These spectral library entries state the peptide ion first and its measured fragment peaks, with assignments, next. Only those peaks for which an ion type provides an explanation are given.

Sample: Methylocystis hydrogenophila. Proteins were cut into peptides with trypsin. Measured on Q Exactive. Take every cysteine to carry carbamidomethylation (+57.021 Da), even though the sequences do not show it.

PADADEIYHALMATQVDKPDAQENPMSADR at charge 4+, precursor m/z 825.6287
1330.569  100 = y12, 542.240  80 = b10++
676.308  71 = y6, 506.722  54 = b9++
598.783  40 = b11++, 1052.475  38 = y19++
986.955  36 = y18++, 790.350  34 = y7
284.124  32 = b3, 1109.016  31 = y20++
1144.534  28 = y21++, 1118.488  26 = y10
951.434  24 = y17++, 919.390  22 = y8
729.835  21 = y13++, 875.379  20 = b8
664.299  20 = b12++, 821.624  19 = prec-NH3++++ M+1
821.871  19 = prec-NH3++++ M+2, 665.790  18 = y12++
448.215  17 = y4, 338.658  17 = y6++
470.187  17 = b5, 821.376  16 = prec-NH3++++
1196.558  16 = b11, 712.314  14 = b7
787.347  14 = y14++, 699.819  14 = b13++
1213.069  13 = y22++, 1573.687  13 = y14
355.161  12 = b4, 741.342  12 = b14-H2O++
892.399  11 = y16-NH3++, 1047.448  11 = y9
230.114  10 = int. TQ, 1294.601  10 = y23++
Probability: 99%

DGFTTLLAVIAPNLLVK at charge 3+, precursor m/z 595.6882
683.445  100 = y6, 754.482  65 = y7
867.566  53 = y8, 325.187  28 = int. PNL
342.227  26 = y6++, 438.271  23 = int. PNLL
801.414  18 = b8-H2O, 819.425  17 = b8
617.292  15 = b6-H2O, 212.103  14 = int. PN
966.635  14 = y9, 1037.669  14 = y10
537.340  11 = int. PNLLV, 748.387  11 = b7
635.302  11 = b6, 298.176  10 = int. TTL-H2O
320.124  10 = b3, 586.393  8 = y5
185.165  8 = int. VI-CO, 359.265  8 = y3
185.129  8 = int. LA, 396.223  8 = int. IAPN
157.134  7 = int. LA-CO, 900.482  7 = b9-H2O
918.492  7 = b9, 730.376  6 = b7-H2O
173.056  6 = b2, 504.206  6 = b5-H2O
284.197  6 = int. LAV, 147.113  5 = y1
472.354  5 = y4, 213.160  5 = int. VI
246.181  5 = y2, 215.139  5 = int. TL
377.745  5 = y7++, 403.161  5 = b4-H2O
316.187  4 = int. TTL, 130.086  4 = y1-NH3
1150.759  4 = y11, 227.175  4 = int. LL
421.172  4 = b4, 145.060  4 = a2
399.260  4 = int. TLLA, 187.144  4 = int. TL-CO
397.281  3 = int. LLAV
Probability: 99%